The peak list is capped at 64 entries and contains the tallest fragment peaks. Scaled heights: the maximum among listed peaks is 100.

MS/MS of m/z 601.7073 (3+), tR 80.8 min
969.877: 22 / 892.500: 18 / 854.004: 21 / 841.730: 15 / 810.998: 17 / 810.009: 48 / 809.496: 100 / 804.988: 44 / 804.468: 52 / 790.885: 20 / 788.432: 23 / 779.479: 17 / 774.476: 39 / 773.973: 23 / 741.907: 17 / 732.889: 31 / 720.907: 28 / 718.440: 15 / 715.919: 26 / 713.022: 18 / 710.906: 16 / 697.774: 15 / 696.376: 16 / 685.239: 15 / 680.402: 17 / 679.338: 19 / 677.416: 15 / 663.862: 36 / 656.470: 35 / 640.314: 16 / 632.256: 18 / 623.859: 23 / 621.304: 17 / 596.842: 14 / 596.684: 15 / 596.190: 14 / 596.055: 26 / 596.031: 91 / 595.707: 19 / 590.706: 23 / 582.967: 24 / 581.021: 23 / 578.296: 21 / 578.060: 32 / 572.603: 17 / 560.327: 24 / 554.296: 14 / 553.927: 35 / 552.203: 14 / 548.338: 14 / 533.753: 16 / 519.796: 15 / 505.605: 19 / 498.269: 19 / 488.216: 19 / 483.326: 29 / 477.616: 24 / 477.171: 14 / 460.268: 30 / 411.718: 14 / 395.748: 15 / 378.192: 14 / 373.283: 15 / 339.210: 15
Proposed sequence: [+57.0215]-KALLGHLEEVVLALLK
ID confidence: 0.55
Alternatives: K[+57.0215]ALLGHLEEVVLALLK (confidence 0.30)
Same sequence; the site is what is uncertain.
Observed mass: 1802.100 Da
Labelled peaks (first sequence): 373.283 -> y3, 656.470 -> y6, 773.973 -> y14^2+, 809.496 -> y15^2+, 483.326 -> b4, 677.416 -> b6, 339.210 -> b6^2+, 395.748 -> b7^2+, 460.268 -> b8^2+, 623.859 -> b11^2+, 680.402 -> b12^2+, 715.919 -> b13^2+, 595.707 -> p-H2O^3+, 596.031 -> p-NH3^3+, 774.476 -> y14^2+ M+1

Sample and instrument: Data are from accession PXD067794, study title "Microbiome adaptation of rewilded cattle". The sample originates from Bos taurus. The sample: material: feces; setting: rewilded free-ranging herd, forest and coastal foraging; extract: microbial cell protein, in-gel tryptic digest. The protease here was trypsin. Measured on timsTOF Pro.